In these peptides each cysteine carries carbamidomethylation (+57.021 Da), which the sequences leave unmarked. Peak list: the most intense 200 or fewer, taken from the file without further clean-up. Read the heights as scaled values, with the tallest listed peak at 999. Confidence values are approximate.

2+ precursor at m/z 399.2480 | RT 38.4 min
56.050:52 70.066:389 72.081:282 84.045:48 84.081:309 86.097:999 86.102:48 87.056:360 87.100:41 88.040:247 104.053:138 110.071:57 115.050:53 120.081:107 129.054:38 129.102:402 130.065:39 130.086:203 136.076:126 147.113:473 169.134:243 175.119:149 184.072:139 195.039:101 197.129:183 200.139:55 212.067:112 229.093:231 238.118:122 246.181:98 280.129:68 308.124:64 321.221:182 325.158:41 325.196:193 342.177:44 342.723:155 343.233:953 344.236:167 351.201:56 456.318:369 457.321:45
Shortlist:
1. NNILPVK (confidence 98%)
Elemental formula: C36H64N10O10 | Monoisotopic mass: 796.4807 Da | Precursor mass error: +1.0 ppm | Intensity explained: 72% | Bond coverage: 5 of 6 | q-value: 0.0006 | Observed mass: 796.481 Da | Order not fixed by the main ion series: none
Labelled peaks:
| m/z | ion |
|---|---|
| 147.113 | y1 |
| 246.181 | y2 |
| 343.233 | y3 |
| 456.318 | y4 |
| 229.093 | b2 |
| 342.177 | b3 |
| 129.102 | y1-H2O |
| 130.086 | y1-NH3 |
| 212.067 | b2-NH3 |
| 87.056 | a1 |
| 169.134 | internal PV-CO |
| 197.129 | internal PV |
| 70.066 | immonium P |
| 72.081 | immonium V |
| 84.081 | immonium K-NH3 |
| 86.097 | immonium L/I |
| 87.100 | immonium L/I isotope |
| 344.236 | y3 isotope |
| 457.321 | y4 isotope |

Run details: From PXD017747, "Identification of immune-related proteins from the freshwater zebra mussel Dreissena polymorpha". The sample derives from Dreissena polymorpha. The enzyme used for digestion was trypsin. Instrument = Q Exactive HF.